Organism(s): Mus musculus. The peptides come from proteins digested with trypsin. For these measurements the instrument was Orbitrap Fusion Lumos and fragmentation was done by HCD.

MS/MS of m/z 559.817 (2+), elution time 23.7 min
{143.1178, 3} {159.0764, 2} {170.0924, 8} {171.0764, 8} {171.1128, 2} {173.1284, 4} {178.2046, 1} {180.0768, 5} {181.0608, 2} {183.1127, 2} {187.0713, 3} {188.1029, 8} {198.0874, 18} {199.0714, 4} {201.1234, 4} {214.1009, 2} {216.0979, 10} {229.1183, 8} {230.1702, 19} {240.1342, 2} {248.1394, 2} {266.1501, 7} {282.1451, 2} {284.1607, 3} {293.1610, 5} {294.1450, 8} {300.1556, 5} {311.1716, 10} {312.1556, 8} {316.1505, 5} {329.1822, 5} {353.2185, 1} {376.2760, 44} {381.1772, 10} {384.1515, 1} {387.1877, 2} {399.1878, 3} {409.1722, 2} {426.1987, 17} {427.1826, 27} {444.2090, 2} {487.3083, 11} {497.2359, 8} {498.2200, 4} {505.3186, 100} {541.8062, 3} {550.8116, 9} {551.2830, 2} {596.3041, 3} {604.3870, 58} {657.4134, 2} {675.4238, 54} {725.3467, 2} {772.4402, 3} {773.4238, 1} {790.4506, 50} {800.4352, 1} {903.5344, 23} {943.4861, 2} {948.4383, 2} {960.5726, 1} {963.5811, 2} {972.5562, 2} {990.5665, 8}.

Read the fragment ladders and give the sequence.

The precursor ion at m/z 559.817 carries charge 2+, so its neutral mass is 1117.619 Da.

From the C-terminus, the y series, with water plus one proton (19.018) as its origin:
y1 376.2760: +357.2582 = K(+229.16)
y2 505.3186: +129.0426 = E
y3 604.3870: +99.0684 = V
y4 675.4238: +71.0368 = A
y5 790.4506: +115.0268 = D
y6 903.5344: +113.0838 = L/I
y7 990.5665: +87.0321 = S
Last y -> MH+ (whole peptide): 128.06 = Q

b ladder (N-terminus first), start = proton (1.007):
b2 216.0979: +215.0906 = a gap, perhaps N + T, or Q + S
b3 329.1822: +113.0843 = L/I
b4 444.2090: +115.0268 = D

The matched peptide is QSLDAVEK(+229.16), calculated mass 1117.618 Da. Note that the steps do not separate L from I.

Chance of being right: 0.99
Peak labels:
mz,ion
505.3186,y2
604.3870,y3
675.4238,y4
790.4506,y5
376.2760,y1
427.1826,b4-17
903.5344,y6
230.1702,cleaved tag
198.0874,b2-18
426.1987,b4-18
487.3083,y2-18
311.1716,b3-18
216.0979,b2
550.8116,parent-18^2
312.1556,b3-17
990.5665,y7
188.1029,a2
497.2359,b5-18
229.1183,int(LD)
300.1556,int(LDA)
329.1822,b3
316.1505,int(SLD)
199.0714,b2-17
498.2200,b5-17
201.1234,int(SL)
173.1284,int(SL-28)
772.4402,y5-18
143.1178,int(AV-28)
187.0713,int(DA)
596.3041,b6-18
387.1877,int(SLDA)
171.1128,int(AV)
657.4134,y4-18
159.0764,int(DA-28)
444.2090,b4
972.5562,y7-18
725.3467,b7-18
183.1127,int(SL-18)
773.4238,y5-17